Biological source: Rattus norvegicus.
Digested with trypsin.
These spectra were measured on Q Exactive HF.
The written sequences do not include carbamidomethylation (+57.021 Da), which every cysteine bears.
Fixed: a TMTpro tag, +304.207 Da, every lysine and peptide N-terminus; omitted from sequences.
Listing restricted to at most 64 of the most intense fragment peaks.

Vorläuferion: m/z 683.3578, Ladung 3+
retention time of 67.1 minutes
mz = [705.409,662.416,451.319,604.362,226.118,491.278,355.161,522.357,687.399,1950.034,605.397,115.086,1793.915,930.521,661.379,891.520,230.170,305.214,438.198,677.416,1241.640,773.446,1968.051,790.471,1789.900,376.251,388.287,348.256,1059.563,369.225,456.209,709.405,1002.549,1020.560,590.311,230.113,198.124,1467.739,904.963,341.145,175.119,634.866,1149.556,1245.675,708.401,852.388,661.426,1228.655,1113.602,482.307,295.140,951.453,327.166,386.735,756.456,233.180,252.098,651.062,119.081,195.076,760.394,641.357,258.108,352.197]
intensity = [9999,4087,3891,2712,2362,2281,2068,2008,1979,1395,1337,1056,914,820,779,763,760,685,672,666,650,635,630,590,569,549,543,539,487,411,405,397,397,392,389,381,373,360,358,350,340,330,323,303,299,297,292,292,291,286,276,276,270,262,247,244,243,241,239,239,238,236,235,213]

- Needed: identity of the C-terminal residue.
  Lysine, K.

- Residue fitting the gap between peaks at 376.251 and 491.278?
  The residue mass of aspartate (D) is 115.027, which matches the gap of 115.027.

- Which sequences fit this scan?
  ADLTPQETQGT(ph)AK
Match confidence: very strong, 99%

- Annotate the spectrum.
  705.409 is b4, 662.416 is y4-H3PO4, 451.319 is y1, 604.362 is b3, 226.118 is int PQ, 491.278 is b2, 355.161 is int PQE, 522.357 is y2, 687.399 is b4-H2O, 605.397 is y3-H3PO4, 930.521 is b6, 891.520 is y6-H3PO4, 305.214 is whole tag, 677.416 is a4, 790.471 is y5-H3PO4, 376.251 is b1, 348.256 is a1, 1059.563 is b7, 456.209 is int TPQE, 1020.560 is y7-H3PO4, 230.113 is int TQ, 198.124 is int PQ-CO, 1245.675 is y9-H3PO4, 327.166 is int TPQ, 760.394 is y4, 258.108 is int QE

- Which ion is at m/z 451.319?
  Ion y1 is the peak at m/z 451.319: the last residue (K), charge 1+.

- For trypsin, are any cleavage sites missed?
  The peptide contains none.

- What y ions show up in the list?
  y1, y2 and y4.

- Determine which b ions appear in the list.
  b1, b2, b3, b4, b6 and b7.